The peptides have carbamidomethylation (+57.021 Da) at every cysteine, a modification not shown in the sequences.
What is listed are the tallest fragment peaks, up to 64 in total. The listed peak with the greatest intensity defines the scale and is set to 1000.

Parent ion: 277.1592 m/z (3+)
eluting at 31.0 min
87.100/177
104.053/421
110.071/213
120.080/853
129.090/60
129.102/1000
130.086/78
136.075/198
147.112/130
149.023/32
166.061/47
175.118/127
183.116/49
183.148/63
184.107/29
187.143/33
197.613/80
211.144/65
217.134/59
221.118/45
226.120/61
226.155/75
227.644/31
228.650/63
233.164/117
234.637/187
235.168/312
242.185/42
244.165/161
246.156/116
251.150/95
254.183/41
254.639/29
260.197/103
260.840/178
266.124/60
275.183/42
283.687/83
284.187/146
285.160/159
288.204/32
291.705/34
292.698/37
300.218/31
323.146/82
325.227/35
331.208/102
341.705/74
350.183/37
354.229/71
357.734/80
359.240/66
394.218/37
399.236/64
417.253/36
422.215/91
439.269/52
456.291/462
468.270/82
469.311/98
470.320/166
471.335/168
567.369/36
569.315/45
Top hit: FLTHVGR
How sure: high
Chemical formula: C38H60N12O9
Precursor mass error: -5.8 ppm
Explained intensity: 26%
Source protein: HIRA-interacting protein 3 (Hirip3, G3I4I2)
Taxon: Cricetulus griseus
Observed mass: 828.456 Da
Peak assignments:
120.08,imm F
110.07,imm H
234.64,y4++
285.16,y5++
175.12,y1
233.16,a2
331.21,y3
468.27,y4
341.71,y6++
226.12,y4-NH3++
569.32,y5

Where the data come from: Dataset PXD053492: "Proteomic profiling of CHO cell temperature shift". The analysed material came from Cricetulus griseus. Sample conditions: strain: CHO-K1 (monoclonal antibody producing); material: cells; medium: SFM-II; treatment: 37 °C (no shift). Proteins were digested with trypsin. The peptide ions were fragmented by HCD; the mass spectrometer was Orbitrap Eclipse.